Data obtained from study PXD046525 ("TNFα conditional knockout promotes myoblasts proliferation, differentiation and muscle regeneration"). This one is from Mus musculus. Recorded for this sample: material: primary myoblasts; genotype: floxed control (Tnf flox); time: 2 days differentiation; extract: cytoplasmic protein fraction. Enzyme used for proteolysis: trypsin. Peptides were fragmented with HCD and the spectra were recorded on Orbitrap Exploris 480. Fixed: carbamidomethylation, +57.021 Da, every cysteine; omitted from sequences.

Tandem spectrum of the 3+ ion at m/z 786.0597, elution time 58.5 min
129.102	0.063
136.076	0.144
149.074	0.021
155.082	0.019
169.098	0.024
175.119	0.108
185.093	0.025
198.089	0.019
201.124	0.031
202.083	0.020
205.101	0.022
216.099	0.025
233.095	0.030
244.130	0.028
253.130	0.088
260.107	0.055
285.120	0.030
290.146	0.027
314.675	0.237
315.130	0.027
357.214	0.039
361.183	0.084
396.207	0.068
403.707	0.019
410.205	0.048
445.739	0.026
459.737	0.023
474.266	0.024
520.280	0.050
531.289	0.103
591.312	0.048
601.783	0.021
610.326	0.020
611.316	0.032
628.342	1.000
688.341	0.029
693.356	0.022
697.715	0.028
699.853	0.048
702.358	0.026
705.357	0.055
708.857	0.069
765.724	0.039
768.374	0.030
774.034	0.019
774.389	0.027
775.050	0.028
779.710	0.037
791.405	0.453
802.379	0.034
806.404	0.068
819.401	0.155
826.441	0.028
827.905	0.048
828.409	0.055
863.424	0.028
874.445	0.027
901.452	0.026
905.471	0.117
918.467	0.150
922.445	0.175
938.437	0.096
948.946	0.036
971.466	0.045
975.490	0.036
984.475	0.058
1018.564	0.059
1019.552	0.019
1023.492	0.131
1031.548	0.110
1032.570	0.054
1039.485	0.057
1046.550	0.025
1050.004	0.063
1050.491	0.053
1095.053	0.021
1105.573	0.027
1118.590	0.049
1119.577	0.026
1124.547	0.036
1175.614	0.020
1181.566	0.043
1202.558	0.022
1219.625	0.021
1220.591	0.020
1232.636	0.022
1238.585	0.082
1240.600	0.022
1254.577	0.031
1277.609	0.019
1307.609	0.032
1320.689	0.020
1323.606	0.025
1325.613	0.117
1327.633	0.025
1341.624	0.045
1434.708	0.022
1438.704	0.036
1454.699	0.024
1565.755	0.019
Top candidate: KDLYANNVLSGGTTMYPGIADR (99%)
PTMs: none
Molecular formula: C102H162N28O34S
Calculated mass: 2355.1529 Da
Precursor error: +1.9 ppm
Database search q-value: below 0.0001
Fragment ions: [(628.342, "y6"), (791.405, "y7"), (314.675, "y6++"), (922.445, "y8"), (819.401, "b7"), (918.467, "b8"), (136.076, "imm(Y)"), (1023.492, "y9"), (1325.613, "y13"), (1031.548, "b9"), (175.119, "y1"), (531.289, "y5"), (361.183, "y3"), (1238.585, "y12"), (708.857, "b14-H2O++"), (396.207, "y7++"), (705.357, "b6"), (520.280, "b4"), (1118.590, "b10"), (591.312, "b5"), (410.205, "b7++"), (1181.566, "y11"), (357.214, "b3"), (1124.547, "y10"), (1438.704, "y14"), (802.379, "b7-NH3"), (1307.609, "y13-H2O"), (611.316, "y6-NH3"), (201.124, "int LS"), (233.095, "int TM"), (688.341, "b6-NH3"), (244.130, "b2"), (774.389, "y7-NH3"), (290.146, "y2"), (901.452, "b8-NH3"), (216.099, "int GGT"), (474.266, "y4"), (459.737, "b8++"), (1232.636, "b12"), (1434.708, "b14"), (205.101, "int TM-CO"), (1220.591, "y12-H2O"), (610.326, "y6-H2O"), (202.083, "int SGG"), (1175.614, "b11"), (198.089, "int GGT-H2O"), (1565.755, "b15"), (155.082, "int PG")]